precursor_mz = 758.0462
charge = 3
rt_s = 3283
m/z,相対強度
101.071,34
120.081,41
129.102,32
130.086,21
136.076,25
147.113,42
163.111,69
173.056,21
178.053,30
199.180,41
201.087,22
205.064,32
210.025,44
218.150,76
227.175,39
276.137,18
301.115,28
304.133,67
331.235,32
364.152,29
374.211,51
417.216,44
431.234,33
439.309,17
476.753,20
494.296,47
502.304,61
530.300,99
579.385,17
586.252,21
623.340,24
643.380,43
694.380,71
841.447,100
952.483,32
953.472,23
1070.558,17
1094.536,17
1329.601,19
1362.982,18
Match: LIM[+15.9949]GVIGDQGDSTQFAEYIAK [confident]
PTMs: oxidation on M3
Chemical formula: C100H158N24O34S
Precursor error: +3.3 ppm
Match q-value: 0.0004
Order taken from the database: G7-S12, T13-Q14
Matched peaks:
ion	m/z
immonium Q	101.071
immonium F	120.081
y1-H2O	129.102
y1-NH3	130.086
immonium Y	136.076
y1	147.113
GD internal	173.056
a2	199.180
AE internal	201.087
M[+15.9949]G internal	205.064
y2	218.150
b2	227.175
QF internal	276.137
GDQ internal	301.115
M[+15.9949]GV internal	304.133
y3	331.235
AEY internal	364.152
b3	374.211
IM[+15.9949]GV internal	417.216
b4	431.234
y4	494.296
a5	502.304
b5	530.300
b6-CH4SO	579.385
y5	623.340
b6	643.380
y6	694.380
y7	841.447
y8-NH3	952.483
y9	1070.558

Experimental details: Cleavage enzyme: trypsin. Fragment spectra were generated by HCD and measured on Q Exactive.